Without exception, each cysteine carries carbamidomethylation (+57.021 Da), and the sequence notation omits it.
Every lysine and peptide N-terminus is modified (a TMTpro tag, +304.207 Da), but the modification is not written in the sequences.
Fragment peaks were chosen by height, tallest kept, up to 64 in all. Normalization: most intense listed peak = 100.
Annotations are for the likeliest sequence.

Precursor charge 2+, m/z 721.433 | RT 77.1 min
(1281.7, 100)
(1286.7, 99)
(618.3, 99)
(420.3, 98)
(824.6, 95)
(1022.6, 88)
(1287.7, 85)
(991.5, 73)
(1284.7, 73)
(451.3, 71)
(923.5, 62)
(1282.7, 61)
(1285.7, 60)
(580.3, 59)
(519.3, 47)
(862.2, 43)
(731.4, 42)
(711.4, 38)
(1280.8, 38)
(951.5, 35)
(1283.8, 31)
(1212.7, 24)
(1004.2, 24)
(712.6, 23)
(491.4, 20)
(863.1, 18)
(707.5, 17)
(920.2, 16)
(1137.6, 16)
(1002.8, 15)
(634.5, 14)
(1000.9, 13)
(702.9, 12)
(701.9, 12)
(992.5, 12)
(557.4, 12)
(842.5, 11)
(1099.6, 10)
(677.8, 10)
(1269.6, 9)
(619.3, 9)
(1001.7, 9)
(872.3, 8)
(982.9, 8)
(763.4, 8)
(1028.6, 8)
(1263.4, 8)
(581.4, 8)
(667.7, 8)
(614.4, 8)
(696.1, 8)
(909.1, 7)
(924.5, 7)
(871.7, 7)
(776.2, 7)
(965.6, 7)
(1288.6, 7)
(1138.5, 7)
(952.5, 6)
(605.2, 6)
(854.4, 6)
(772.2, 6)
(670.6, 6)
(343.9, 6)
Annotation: b1 at 420.3; y1 at 451.3; a2 at 491.4; b2 at 519.3; y2 at 580.3; y2+i at 581.4; b3 at 618.3; b3+i at 619.3; y3 at 711.4; b4 at 731.4; y4 at 824.6; y5 at 923.5; y5+i at 924.5; b6 at 991.5; b6+i at 992.5; y6 at 1022.6
Match: DVVLMEK
Assignment confidence: 99%
Modified residues: only the fixed ones | Monoisotopic mass: 1440.8507 Da | Intensity explained: 44% | Bond coverage: 6 of 6 | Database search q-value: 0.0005 | Protein match: Dimethylglycine dehydrogenase, mitochondrial (Dmgdh, Q9DBT9) | Residues: 68-74 | Residues whose order the peaks leave open: none

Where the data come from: Sample from Mus musculus. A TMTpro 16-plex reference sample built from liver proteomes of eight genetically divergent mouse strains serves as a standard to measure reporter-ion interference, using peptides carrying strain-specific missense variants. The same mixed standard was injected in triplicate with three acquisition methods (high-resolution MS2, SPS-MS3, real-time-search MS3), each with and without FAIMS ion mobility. Conditions of this sample: material: liver; mixed channels: liver from 8 mouse strains (129S1/SvImJ, A/J, C57BL/6J, CAST/EiJ, NOD/ShiLtJ, NZO/HlLtJ, PWK/PhJ, WSB/EiJ). Proteolytic enzyme: trypsin. MS2 spectra: CID, acquired on Orbitrap Eclipse. Fragment masses are of low resolution, good to about 0.5 m/z.